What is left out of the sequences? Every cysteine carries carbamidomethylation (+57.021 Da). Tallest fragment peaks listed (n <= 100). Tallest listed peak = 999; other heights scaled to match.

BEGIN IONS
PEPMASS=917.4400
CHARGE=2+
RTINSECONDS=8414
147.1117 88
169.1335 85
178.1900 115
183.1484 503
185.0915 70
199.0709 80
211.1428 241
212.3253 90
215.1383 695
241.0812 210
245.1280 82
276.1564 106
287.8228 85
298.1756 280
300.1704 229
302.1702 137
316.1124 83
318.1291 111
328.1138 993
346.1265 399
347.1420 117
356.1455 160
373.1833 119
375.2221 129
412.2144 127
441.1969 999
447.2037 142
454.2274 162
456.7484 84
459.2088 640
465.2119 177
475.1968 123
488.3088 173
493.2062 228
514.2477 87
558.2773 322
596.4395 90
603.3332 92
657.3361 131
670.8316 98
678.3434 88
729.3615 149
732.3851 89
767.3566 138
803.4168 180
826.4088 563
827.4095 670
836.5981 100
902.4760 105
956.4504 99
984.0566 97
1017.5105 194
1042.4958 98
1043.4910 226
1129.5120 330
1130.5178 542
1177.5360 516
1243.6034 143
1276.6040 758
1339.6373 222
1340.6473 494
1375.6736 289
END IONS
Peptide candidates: {"(+42.01)-SESLVVCDVAEDLVEK": "99%"}
Modified residues: acetylation on the N-terminus | Formula: C77H128N18O31S | Precursor error: -3.2 ppm | Share of listed intensity explained: 44% | Bonds covered: 13 of 15 | Species: Homo sapiens | Residues whose order the peaks leave open: S1-S3
Peak labels: 147.1117 is y1, 241.0812 is b2-H2O, 276.1564 is y2, 316.1124 is internal AED, 318.1291 is a3, 328.1138 is b3-H2O, 346.1265 is b3, 375.2221 is y3, 441.1969 is b4-H2O, 459.2088 is b4, 488.3088 is y4, 558.2773 is b5, 603.3332 is y5, 657.3361 is b6, 732.3851 is y6, 803.4168 is y7, 902.4760 is y8, 1017.5105 is y9, 1177.5360 is y10, 1276.6040 is y11, 1375.6736 is y12

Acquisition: The sample was sourced from Homo sapiens. Experimental condition: material: retinal pigment epithelium, organelle-enriched fraction; clinical group: early AMD (Minnesota Grading System stage 2). Proteins were subjected to digestion with trypsin. Mass spectrometer: Orbitrap Fusion Lumos.